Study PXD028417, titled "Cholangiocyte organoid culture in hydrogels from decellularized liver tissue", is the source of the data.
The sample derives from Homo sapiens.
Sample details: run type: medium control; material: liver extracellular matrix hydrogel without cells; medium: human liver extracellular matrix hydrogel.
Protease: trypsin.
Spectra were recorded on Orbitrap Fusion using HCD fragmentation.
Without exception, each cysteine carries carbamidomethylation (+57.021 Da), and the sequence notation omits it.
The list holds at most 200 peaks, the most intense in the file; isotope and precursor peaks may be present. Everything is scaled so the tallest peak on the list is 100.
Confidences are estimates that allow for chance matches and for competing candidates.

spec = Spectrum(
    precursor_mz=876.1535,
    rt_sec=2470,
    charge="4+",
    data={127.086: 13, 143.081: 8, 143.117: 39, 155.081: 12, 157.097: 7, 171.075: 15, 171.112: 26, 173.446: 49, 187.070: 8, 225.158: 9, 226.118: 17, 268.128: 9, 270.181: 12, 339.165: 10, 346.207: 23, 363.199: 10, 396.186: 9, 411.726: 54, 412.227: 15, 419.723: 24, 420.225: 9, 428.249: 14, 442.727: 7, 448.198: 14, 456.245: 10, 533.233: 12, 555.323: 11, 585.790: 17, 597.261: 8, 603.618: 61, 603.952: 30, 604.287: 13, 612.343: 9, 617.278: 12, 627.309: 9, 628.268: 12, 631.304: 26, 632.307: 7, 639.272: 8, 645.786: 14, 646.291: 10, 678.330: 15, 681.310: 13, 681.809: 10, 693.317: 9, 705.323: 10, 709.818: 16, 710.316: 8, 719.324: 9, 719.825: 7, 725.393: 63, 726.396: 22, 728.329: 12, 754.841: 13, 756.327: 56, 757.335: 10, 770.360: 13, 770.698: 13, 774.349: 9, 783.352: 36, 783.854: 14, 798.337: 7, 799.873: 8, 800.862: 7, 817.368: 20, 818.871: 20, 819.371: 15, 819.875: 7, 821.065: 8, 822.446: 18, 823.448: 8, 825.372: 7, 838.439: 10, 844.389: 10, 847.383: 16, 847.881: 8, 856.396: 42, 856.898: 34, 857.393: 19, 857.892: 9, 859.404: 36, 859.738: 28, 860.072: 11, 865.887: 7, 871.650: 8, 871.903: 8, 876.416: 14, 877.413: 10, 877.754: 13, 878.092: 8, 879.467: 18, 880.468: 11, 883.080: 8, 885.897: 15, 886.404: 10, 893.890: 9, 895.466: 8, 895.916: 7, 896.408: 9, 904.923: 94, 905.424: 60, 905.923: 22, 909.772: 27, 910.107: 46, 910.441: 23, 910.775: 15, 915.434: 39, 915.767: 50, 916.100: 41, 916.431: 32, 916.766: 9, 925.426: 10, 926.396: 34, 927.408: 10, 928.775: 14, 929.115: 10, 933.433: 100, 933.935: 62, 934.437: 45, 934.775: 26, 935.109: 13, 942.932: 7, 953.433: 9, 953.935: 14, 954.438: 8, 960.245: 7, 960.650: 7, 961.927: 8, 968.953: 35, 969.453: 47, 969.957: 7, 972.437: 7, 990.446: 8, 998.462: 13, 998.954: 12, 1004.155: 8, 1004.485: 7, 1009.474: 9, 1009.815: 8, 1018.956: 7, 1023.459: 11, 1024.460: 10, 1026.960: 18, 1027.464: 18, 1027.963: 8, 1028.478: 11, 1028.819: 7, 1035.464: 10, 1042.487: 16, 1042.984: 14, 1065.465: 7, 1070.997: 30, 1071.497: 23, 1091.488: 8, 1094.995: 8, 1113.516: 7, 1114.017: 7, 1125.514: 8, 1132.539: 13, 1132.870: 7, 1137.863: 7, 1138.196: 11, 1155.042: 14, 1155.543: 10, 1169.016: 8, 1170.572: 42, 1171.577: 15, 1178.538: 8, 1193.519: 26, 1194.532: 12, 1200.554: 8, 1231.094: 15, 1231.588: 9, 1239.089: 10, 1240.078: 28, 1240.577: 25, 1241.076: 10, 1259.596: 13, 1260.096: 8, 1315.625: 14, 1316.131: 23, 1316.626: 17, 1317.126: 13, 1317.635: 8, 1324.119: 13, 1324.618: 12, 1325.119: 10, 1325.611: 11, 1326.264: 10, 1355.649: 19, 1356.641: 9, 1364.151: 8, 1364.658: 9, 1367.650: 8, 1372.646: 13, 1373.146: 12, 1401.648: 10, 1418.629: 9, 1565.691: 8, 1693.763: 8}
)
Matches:
1. GAP[Oxidation]GDRGEP[Oxidation]GPP[Oxidation]GPAGFAGPP[Oxidation]GADGQPGAKGEP[Oxidation]GDAGAK - low, 40%
Neutral mass: 3500.585 Da
Peak identities:
127.086 → int(GP-CO)
143.081 → int(P[Oxidation]G-CO)
155.081 → int(GP)
171.075 → int(P[Oxidation]G)
187.070 → int(GE)
226.118 → int(QP)
268.128 → int(P[Oxidation]GP)
339.165 → int(P[Oxidation]GPA)
346.207 → y(4)
396.186 → int(P[Oxidation]GPAG)
585.790 → y(13)^2+
597.261 → b(13)^2+
603.618 → y(20)^3+
603.952 → y(20)^3+ 13C
604.287 → y(20)^3+ 13C2
628.268 → int(P[Oxidation]GDRGE)
631.304 → y(7)
632.307 → y(7) 13C
645.786 → b(14)^2+
646.291 → b(14)^2+ 13C
678.330 → y(15)^2+
681.310 → b(15)^2+
681.809 → b(15)^2+ 13C
709.818 → b(16)^2+
710.316 → b(16)^2+ 13C
728.329 → a(8)
756.327 → b(8)
757.335 → b(8) 13C
770.360 → y(26)^3+
770.698 → y(26)^3+ 13C
774.349 → b(17)-H2O^2+
783.352 → b(17)^2+
783.854 → b(17)^2+ 13C
799.873 → y(18)^2+
817.368 → y(9)
818.871 → b(18)^2+
819.371 → b(18)^2+ 13C
819.875 → b(18)^2+ 13C2
847.383 → b(19)^2+
847.881 → b(19)^2+ 13C
856.396 → y(19)^2+
856.898 → y(19)^2+ 13C
857.393 → y(19)^2+ 13C2
857.892 → y(19)^2+ 13C3
859.404 → y(29)^3+
859.738 → y(29)^3+ 13C
860.072 → y(29)^3+ 13C2
871.650 → p-H2O^4+
871.903 → p-NH3^4+
896.408 → y(20)-NH3^2+
904.923 → y(20)^2+
905.424 → y(20)^2+ 13C
905.923 → y(20)^2+ 13C2
926.396 → b(10)
933.433 → y(21)^2+
933.935 → y(21)^2+ 13C
934.437 → y(21)^2+ 13C2
968.953 → y(22)^2+
969.453 → y(22)^2+ 13C
969.957 → y(22)^2+ 13C2
972.437 → b(22)-NH3^2+
1042.487 → y(23)^2+
1042.984 → y(23)^2+ 13C
1065.465 → b(24)-NH3^2+
1070.997 → y(24)^2+
1071.497 → y(24)^2+ 13C
1155.042 → y(26)^2+
1155.543 → y(26)^2+ 13C
1170.572 → y(13)
1171.577 → y(13) 13C
1193.519 → b(13)
1194.532 → b(13) 13C
1240.078 → y(28)^2+
1240.577 → y(28)^2+ 13C
1241.076 → y(28)^2+ 13C2
1355.649 → y(15)
1356.641 → y(15) 13C
1418.629 → b(16)
1565.691 → b(17)
1693.763 → b(19)